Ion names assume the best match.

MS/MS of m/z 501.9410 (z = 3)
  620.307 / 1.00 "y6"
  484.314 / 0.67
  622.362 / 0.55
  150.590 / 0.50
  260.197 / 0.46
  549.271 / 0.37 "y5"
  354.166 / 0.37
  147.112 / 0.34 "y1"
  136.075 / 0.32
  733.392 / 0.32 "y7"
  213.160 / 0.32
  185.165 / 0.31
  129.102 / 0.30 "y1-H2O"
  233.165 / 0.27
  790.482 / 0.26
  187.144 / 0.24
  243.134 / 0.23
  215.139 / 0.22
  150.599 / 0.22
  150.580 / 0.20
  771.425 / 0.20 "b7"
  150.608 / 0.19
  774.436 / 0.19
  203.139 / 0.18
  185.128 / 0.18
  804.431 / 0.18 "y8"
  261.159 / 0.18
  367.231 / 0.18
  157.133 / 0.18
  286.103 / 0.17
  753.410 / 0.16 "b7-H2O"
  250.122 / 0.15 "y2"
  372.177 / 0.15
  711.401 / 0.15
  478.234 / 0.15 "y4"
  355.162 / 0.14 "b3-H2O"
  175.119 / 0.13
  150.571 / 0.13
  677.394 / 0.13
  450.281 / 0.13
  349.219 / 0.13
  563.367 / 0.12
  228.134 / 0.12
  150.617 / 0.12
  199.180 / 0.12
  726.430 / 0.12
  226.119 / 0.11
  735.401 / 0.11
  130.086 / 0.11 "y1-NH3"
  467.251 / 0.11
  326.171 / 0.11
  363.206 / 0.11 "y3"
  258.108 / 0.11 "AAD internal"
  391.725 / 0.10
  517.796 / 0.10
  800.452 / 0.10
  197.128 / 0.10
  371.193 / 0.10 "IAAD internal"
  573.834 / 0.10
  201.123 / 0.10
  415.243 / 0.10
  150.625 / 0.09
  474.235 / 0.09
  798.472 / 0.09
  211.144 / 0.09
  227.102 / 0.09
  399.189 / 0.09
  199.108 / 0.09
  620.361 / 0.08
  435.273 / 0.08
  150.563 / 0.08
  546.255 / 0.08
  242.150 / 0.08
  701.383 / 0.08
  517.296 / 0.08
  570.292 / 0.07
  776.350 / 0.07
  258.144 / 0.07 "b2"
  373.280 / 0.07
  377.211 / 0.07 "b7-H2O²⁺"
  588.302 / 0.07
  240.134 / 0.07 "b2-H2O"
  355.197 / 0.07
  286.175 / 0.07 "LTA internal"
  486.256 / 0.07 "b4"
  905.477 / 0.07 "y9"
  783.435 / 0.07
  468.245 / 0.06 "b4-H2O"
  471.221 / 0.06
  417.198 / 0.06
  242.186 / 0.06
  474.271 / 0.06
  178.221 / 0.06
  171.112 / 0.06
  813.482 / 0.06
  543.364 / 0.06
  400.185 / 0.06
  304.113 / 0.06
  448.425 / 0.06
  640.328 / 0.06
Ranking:
- EKDILTAIAADLCK 0.99
Modified residues: none
Calculated monoisotopic mass: 1502.8014 Da
Precursor error: -0.2 ppm
Share of listed intensity explained: 27%
Cleavages seen: 11 of 13
Organism: Homo sapiens
Measured neutral mass: 1502.801 Da
Order taken from the database: E1-K2, D3-I4

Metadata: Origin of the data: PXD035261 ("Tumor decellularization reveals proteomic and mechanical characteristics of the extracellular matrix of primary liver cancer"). Organism(s): Homo sapiens. For digestion, trypsin was used. Instrument: Orbitrap Fusion Lumos, HCD.